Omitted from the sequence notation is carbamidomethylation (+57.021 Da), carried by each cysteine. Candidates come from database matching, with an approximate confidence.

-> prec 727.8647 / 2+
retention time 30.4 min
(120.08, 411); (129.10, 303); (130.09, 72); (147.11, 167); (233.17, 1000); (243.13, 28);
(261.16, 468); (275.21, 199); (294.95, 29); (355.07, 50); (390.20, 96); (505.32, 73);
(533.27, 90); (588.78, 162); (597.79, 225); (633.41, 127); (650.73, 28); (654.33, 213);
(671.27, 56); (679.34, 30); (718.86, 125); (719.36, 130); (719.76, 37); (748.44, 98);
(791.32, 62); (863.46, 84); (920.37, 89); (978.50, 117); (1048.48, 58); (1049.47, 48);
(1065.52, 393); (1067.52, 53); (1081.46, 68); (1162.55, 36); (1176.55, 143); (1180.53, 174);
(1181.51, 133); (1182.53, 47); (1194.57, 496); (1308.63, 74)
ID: FLESDDDKMVKK
Match probability: 0.99
Other possibilities: none found
Modifications: none; Molecular formula: C63H103N15O22S; Monoisotopic mass: 1453.7123 Da; Source protein: Cyclin-dependent kinase-like 2 (CDKL2, Q92772); Location: 35-46; Species: Homo sapiens
Fragment assignments: 120.08 -> immonium F; 129.10 -> y1-H2O+; 130.09 -> y1-NH3+; 147.11 -> y1+; 233.17 -> a2+; 243.13 -> internal LE; 261.16 -> b2+; 275.21 -> y2+; 390.20 -> b3+; 505.32 -> y4+; 533.27 -> y9++; 588.78 -> y10-H2O++; 597.79 -> y10++; 633.41 -> y5+; 654.33 -> y11++; 718.86 -> precursor-H2O++; 719.36 -> precursor-H2O++ 13C; 748.44 -> y6+; 863.46 -> y7+; 978.50 -> y8+; 1065.52 -> y9+; 1081.46 -> b9+; 1176.55 -> y10-H2O+; 1180.53 -> b10+; 1194.57 -> y10+; 1308.63 -> b11+

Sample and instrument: Sample source (organism): Homo sapiens. Digest: trypsin. Note that fragmentation was by HCD.